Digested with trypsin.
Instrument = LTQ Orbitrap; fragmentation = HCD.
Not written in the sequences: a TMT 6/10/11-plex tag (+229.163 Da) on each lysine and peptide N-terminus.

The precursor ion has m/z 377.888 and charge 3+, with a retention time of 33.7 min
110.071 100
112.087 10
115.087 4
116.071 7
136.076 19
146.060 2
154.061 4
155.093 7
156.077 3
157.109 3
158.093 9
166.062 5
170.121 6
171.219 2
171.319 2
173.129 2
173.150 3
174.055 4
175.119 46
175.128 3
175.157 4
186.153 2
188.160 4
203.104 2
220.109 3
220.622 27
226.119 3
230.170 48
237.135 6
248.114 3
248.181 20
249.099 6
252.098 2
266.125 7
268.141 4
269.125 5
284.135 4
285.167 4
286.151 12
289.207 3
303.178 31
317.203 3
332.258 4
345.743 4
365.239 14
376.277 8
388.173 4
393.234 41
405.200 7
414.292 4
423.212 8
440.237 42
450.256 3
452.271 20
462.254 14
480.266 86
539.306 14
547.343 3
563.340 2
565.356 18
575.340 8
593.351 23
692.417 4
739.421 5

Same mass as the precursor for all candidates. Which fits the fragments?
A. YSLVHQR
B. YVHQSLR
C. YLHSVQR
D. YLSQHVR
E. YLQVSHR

A

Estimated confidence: 0.99
Peak annotations:
- 175.119: y1 +R
- 303.178: y2 +Q
- 440.237: y3 +H
- 220.622: y3²⁺
- 539.306: y4 +V
- 739.421: y6 +SL
- 393.234: b1 +Y
- 480.266: b2 +S
- 593.351: b3 +L
- 692.417: b4 +V
- 157.109: y1-H2O
- 158.093: y1-NH3
- 285.167: y2-H2O
- 286.151: y2-NH3
- 423.212: y3-NH3
- 462.254: b2-H2O
- 575.340: b3-H2O
- 365.239: a1
- 452.271: a2
- 565.356: a3
- 237.135: int. VH
- 266.125: int. HQ
- 110.071: imm(H)
- 112.087: imm(R-NH3)
- 136.076: imm(Y)
- 230.170: cleaved tag